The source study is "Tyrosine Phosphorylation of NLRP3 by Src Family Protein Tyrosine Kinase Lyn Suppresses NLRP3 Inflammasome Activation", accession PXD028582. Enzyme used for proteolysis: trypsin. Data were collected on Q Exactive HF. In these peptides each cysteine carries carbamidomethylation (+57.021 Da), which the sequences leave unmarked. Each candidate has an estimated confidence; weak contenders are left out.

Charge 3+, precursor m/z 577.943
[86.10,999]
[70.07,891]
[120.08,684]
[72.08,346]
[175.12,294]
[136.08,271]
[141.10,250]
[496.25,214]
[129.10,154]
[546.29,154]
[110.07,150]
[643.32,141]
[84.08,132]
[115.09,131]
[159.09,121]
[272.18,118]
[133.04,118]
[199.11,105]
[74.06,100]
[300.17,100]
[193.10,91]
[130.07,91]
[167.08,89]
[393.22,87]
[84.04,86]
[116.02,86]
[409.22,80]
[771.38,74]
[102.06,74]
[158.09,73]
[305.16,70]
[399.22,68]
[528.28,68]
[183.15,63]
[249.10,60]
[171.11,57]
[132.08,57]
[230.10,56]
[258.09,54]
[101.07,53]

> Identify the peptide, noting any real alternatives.
TPSLFPCASGAFSSFR [0.99]

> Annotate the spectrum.
immonium P 70.07, a1 74.06, immonium L/I 86.10, immonium F 120.08, immonium C(cam) 133.04, y1-NH3 158.09, a2 171.11, y1 175.12, b2 199.11, internal PC-CO 230.10, internal PC 258.09, y2-NH3 305.16, b4 399.22, y3 409.22, y4 496.25, b5-H2O 528.28, b5 546.29, y5 643.32, y7 771.38